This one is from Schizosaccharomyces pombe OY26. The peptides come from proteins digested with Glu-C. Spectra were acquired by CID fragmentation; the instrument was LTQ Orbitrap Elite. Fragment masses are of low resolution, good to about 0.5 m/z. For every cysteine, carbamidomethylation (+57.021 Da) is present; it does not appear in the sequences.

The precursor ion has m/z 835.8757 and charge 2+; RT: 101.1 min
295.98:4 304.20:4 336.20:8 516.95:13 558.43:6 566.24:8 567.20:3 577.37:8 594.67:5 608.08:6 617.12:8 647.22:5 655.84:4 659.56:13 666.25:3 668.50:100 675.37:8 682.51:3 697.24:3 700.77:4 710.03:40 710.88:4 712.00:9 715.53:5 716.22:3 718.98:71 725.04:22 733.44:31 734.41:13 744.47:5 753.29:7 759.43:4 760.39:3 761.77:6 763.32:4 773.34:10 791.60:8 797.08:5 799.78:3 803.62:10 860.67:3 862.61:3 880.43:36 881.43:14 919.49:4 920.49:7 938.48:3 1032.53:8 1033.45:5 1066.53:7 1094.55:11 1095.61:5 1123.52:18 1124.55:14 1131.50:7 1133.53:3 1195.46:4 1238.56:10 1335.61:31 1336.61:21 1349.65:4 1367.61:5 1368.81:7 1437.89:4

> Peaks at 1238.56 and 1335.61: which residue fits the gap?
With a residue mass of 97.05, proline (P) matches the gap of 97.05.

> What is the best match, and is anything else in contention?
SFTPDGWFRTGDVGE (near certain)

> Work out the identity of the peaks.
304.20 -> y3, 336.20 -> b3, 577.37 -> y6, 659.56 -> y12-H2O 2+, 668.50 -> y12 2+, 710.03 -> y13-H2O 2+, 718.98 -> y13 2+, 725.04 -> b13-H2O 2+, 733.44 -> y7, 734.41 -> y7 isotope, 773.34 -> b7-H2O, 880.43 -> y8, 881.43 -> y8 isotope, 920.49 -> b8-H2O, 938.48 -> b8, 1094.55 -> b9, 1095.61 -> b9 isotope, 1123.52 -> y10, 1124.55 -> y10 isotope, 1195.46 -> b10, 1238.56 -> y11, 1335.61 -> y12, 1336.61 -> y12 isotope, 1349.65 -> b12-H2O, 1367.61 -> b12

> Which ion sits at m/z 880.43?
m/z 880.43 is assigned as y8, that is, the last 8 residues (FRTGDVGE), charge 1+.

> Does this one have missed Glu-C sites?
No missed cleavages.

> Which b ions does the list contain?
b3, b8, b9, b10 and b12.

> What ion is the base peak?
For m/z 668.50, the assignment is y12 2+: the last 12 residues (PDGWFRTGDVGE), charge 2+.